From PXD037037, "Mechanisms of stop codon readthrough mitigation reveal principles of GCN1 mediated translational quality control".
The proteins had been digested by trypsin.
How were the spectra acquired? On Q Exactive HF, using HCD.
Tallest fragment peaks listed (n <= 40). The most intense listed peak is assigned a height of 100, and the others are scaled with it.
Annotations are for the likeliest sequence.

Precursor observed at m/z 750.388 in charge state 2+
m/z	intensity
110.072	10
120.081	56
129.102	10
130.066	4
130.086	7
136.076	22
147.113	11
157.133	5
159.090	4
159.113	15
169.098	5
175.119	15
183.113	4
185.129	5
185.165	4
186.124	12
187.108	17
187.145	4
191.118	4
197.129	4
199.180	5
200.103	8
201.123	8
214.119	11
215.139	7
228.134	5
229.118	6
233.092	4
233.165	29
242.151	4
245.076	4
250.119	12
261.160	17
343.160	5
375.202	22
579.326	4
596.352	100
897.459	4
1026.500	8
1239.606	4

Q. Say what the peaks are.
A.
* 596.35 = y5
* 120.08 = F immonium
* 233.17 = a2
* 375.20 = b3
* 261.16 = b2
* 175.12 = y1
* 186.12 = NV-CO internal
* 214.12 = NV internal
* 1026.50 = y8
* 201.12 = VE-CO internal
* 229.12 = VE internal
* 343.16 = NVE internal
* 228.13 = IN internal
* 897.46 = y7
* 579.33 = y5-NH3
* 197.13 = PV internal
* 159.09 = W immonium
* 1239.61 = y10

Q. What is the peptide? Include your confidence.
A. FINVEWDPPVQR
Estimated confidence: 0.99

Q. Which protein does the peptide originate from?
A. Netrin receptor unc-40 (unc-40, G5EF96, Caenorhabditis elegans), residues 455 to 466.

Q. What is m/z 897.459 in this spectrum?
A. The peak at m/z 897.459 is the ion y7, which here means the last 7 residues (WDPPVQR), charge 1+.

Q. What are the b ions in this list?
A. b2 and b3.